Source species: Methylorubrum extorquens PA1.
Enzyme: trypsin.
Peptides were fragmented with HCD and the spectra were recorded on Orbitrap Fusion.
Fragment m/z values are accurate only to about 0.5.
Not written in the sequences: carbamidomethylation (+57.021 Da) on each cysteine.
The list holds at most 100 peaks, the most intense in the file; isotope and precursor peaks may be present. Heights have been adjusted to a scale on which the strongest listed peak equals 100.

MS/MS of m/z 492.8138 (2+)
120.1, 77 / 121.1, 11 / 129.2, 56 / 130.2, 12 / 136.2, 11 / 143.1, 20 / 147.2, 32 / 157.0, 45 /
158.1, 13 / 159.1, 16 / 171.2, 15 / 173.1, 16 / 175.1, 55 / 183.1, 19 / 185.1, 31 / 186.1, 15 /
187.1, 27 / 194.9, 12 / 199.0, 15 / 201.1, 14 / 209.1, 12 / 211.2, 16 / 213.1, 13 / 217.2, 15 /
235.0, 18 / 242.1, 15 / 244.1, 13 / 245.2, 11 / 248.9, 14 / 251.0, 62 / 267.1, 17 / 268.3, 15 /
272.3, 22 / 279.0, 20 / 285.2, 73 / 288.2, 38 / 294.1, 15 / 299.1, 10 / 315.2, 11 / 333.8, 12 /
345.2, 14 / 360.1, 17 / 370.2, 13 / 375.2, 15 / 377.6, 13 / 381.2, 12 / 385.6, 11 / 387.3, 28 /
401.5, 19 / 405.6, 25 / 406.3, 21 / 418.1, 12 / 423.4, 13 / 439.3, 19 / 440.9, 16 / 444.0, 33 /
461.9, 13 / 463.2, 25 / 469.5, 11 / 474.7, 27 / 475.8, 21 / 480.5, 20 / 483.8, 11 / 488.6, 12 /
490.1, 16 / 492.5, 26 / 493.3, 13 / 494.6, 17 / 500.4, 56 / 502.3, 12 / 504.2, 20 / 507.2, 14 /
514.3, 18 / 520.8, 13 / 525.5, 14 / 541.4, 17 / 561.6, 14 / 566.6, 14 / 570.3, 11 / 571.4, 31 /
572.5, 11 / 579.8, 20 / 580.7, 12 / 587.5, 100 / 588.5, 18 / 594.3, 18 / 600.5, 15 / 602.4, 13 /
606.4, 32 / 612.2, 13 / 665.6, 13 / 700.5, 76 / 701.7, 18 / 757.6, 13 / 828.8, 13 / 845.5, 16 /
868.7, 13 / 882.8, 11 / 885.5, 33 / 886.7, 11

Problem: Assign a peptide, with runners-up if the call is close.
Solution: {"VGQLSLVLR": "very strong"}

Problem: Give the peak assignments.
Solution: y(1) 175.1; y(2) 288.2; y(3) 387.3; y(4) 500.4; y(4)²⁺ 251.0; y(5) 587.5; y(6) 700.5; y(8) 885.5; b(2) 157.0; b(3) 285.2; b(3)-H2O 267.1; b(4)-NH3 381.2; a(2) 129.2; y(3)-NH3 or a(4) 370.2; prec-H2O²⁺ 483.8; y(5)+i 588.5; y(6)+i 701.7; y(8)+i 886.7